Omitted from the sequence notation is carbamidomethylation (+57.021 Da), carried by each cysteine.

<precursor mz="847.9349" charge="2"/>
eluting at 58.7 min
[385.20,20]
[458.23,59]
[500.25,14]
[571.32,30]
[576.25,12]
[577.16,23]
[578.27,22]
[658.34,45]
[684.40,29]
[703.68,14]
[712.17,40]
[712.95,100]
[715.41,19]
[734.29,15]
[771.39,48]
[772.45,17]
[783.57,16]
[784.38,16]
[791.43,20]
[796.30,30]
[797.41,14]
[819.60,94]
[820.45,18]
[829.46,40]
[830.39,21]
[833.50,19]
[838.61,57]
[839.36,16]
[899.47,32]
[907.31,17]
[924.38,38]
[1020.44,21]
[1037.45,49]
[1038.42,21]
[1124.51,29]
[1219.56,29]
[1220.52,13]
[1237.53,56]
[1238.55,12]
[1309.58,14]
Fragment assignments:
y4 458.23
y5 +L 571.32
y6 +S 658.34
y7 +L 771.39
y8 +Q 899.47
b6 796.30
b7 +Q 924.38
b8 +L 1037.45
b9 +S 1124.51
b10 +L 1237.53
b7-NH3 907.31
b8-NH3 1020.44
b10-H2O 1219.56
prec-H2O^2 838.61
y7+i 772.45
b6+i 797.41
b8+i 1038.42
b10+i 1238.55
Candidate sequences:
1) YENEFLQLSLPTQL (strong)
Modifications: none | Chemical formula: C78H119N17O25 | Theoretical neutral mass: 1693.8563 Da | Explained intensity: 50% | Bonds covered: 5 of 13 | Neutral mass: 1693.855 Da | Order taken from the database: Y1-L6, P11-L14

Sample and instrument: Conditions of this sample: run type: standard; material: synthetic tryptic peptide pool. Fragmentation by CID; spectra measured on Orbitrap Fusion ETD. Low-resolution MS/MS; allow 0.5 m/z on fragment masses. These are synthetic peptides, not a digest.